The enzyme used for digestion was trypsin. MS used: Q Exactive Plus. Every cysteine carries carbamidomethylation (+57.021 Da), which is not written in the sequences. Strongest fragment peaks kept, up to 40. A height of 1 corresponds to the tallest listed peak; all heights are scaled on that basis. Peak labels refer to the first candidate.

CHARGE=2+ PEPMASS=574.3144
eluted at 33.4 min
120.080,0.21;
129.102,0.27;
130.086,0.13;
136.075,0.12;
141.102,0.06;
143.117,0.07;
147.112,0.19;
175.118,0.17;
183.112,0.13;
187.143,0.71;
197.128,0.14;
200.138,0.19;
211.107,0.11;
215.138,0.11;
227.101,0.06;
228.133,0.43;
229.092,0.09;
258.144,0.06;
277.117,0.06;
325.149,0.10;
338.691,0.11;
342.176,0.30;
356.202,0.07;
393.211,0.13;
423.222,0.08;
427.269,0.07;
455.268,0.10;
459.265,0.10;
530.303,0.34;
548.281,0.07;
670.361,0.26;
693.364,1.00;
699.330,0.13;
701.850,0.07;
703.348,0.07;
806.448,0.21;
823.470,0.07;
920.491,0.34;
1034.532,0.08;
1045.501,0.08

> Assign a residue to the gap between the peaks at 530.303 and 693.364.
A difference of 163.061 is observed; it matches tyrosine (Y), residue mass 163.063.

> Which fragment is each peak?
y1 = 175.118; y4 = 459.265; y5 = 530.303; y6 = 693.364; y7 = 806.448; y8 = 920.491; y9 = 1034.532; b2 = 228.133; b3 = 342.176; b2-NH3 = 211.107; b3-NH3 = 325.149; a2 = 200.138; NN internal = 229.092; Y immonium = 136.075

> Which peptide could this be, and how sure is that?
LNNIYANGLR (very high)

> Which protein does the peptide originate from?
Glutathione reductase (PTTT1_LOCUS31322, A0A8J9SQ58), residues 99 to 108.

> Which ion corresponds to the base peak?
The peak at m/z 693.364 is the ion y6, which here means the last 6 residues (YANGLR), charge 1+.

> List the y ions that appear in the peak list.
y1, y4, y5, y6, y7, y8 and y9.